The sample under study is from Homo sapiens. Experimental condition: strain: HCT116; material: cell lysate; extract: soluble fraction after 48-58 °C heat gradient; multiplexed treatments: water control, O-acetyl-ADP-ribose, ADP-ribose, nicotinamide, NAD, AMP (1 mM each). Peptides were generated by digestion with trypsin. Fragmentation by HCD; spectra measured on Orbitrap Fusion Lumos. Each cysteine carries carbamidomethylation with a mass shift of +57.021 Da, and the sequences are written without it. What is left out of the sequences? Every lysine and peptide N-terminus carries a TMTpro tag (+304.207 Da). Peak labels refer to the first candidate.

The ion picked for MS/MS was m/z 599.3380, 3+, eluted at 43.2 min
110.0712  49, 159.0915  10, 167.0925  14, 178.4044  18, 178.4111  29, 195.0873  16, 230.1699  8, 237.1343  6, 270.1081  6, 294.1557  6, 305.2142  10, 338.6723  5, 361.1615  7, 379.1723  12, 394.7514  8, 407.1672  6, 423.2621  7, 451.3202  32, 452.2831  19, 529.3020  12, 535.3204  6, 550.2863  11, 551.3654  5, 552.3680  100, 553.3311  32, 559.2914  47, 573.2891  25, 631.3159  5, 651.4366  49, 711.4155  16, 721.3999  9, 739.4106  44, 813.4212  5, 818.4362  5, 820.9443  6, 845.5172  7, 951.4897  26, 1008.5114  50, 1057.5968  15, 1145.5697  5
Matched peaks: 110.0712 = imm H, 159.0915 = imm W, 167.0925 = int GH-28, 195.0873 = int GH, 237.1343 = int HV, 270.1081 = int PDG, 294.1557 = int GHV, 305.2142 = intact tag, 394.7514 = y4^2+, 407.1672 = int PDGH, 423.2621 = y5^2+, 451.3202 = y1, 452.2831 = b1, 529.3020 = y7^2+, 535.3204 = b2-18, 552.3680 = y2, 553.3311 = b2, 573.2891 = b7^2+, 651.4366 = y3, 711.4155 = a3, 721.3999 = b3-18, 739.4106 = b3, 845.5172 = y5, 951.4897 = b5, 1008.5114 = b6, 1057.5968 = y7, 1145.5697 = b7
Top candidate: FTWPDGHVTK
Match confidence: 0.99
Also possible: none close
Modifications: only the fixed ones
Chemical formula: C72[13C]14H128N16[15N]4O21
Calculated monoisotopic mass: 1794.9914 Da
Precursor error: +0.4 ppm
Share of listed intensity explained: 78%
Cleavages seen: 8 of 9
Residues whose order the peaks leave open: P4-D5